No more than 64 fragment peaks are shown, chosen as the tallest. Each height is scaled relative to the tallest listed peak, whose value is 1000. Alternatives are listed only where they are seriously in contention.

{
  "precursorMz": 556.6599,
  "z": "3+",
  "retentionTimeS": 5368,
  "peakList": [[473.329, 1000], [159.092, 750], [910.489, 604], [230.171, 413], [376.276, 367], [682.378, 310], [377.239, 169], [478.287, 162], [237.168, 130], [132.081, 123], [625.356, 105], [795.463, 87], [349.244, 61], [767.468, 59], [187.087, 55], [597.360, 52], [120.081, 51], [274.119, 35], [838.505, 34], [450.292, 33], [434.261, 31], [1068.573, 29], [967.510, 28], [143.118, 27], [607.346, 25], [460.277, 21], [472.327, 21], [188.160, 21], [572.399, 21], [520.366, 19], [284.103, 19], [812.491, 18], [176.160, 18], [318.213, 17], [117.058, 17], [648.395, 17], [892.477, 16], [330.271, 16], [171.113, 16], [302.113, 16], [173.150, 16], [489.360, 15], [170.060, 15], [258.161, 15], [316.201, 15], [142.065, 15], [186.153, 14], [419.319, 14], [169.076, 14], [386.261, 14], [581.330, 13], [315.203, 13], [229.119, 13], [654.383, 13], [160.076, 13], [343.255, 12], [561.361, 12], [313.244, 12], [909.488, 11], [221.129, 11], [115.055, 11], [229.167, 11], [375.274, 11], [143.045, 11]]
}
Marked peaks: y1 (376.276); y2 (473.329); y2++ (237.168); y3 (572.399); b1 (377.239); b2 (478.287); b3 (625.356); b4 (682.378); b5 (795.463); b6 (910.489); b2-H2O (460.277); b3-H2O (607.346); b6-H2O (892.477); a1 (349.244); a2 (450.292); a3 (597.360); a4 (654.383); a5 (767.468); int(GL-CO) (143.118); int(GL) (171.113); int(LD) (229.119); int(DW-CO) (274.119); int(DW) (302.113); imm F (120.081); imm W (159.092); cleaved tag (230.171)
Best match: [TMT6plex]-FTFGLDWVPK[TMT6plex] (confident, 99%)
Modified residues: a TMT 6/10/11-plex tag on the N-terminus and a TMT 6/10/11-plex tag on K10
Chemical formula: C77[13C]8H124N14[15N]2O18
Monoisotopic mass: 1666.9489 Da
Intensity explained: 86%
Protein: Ubiquitin carboxyl-terminal hydrolase 5 (Usp5, P56399)
Position in protein: 576-585
Residues whose order the peaks leave open: none

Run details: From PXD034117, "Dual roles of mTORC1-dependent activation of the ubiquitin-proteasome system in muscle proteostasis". The sample material stems from Mus musculus. Proteomics of mouse muscle with chronic mTORC1 stimulation through muscle-specific Tsc1 deletion, with or without PKB/Akt stimulation, compared with controls. The study tests how mTORC1 drives ubiquitin-proteasome system stimulation and muscle atrophy. Experimental condition: material: skeletal muscle. Proteins were digested with trypsin. Instrument for these spectra: Q Exactive HF.